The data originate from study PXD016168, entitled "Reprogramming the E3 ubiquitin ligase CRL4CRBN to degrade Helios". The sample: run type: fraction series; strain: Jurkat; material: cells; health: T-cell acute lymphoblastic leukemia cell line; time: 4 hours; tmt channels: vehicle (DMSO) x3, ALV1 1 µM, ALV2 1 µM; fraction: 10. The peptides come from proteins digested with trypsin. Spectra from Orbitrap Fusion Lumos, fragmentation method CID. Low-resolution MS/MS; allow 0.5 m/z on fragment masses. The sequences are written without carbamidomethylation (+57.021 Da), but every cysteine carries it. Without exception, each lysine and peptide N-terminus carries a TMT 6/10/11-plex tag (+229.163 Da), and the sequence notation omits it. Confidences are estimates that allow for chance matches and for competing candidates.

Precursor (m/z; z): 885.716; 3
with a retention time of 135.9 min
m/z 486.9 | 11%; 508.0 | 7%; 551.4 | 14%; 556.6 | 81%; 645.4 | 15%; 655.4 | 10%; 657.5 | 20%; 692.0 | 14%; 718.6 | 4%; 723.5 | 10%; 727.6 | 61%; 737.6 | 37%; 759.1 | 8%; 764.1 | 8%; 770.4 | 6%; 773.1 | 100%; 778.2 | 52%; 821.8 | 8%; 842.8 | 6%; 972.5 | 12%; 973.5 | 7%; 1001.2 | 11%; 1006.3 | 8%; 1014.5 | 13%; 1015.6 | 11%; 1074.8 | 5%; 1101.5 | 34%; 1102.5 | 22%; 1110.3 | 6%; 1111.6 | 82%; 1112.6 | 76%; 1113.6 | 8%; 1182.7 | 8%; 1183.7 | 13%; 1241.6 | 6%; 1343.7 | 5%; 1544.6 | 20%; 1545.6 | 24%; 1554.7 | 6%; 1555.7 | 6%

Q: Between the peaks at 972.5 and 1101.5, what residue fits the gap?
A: The observed gap, 129.0, agrees with the residue mass of glutamate (E), 129.0.

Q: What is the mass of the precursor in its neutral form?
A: By the relation M = (m/z − 1.00728) × 3, M is 2654.126 Da.

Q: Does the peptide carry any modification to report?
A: No.

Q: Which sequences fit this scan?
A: YHDPDDEPDCAPPFDFAFDR - 0.99

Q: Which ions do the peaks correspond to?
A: 655.4 [y5], 770.4 [y6], 1014.5 [y8], 508.0 [y8(2+)], 1111.6 [y9], 556.6 [y9(2+)], 1182.7 [y10], 1554.7 [y13], 778.2 [y13(2+)], 1006.3 [y17(2+)], 645.4 [b3], 972.5 [b6], 486.9 [b6(2+)], 1101.5 [b7], 551.4 [b7(2+)], 657.5 [b9(2+)], 737.6 [b10(2+)], 1544.6 [b11], 773.1 [b11(2+)], 1001.2 [b15(2+)], 1074.8 [b16(2+)], 1110.3 [b17(2+)], 1183.7 [b18(2+)], 764.1 [b11-H2O(2+)], 973.5 [b6 iso1], 1102.5 [b7 iso1], 1555.7 [y13 iso1]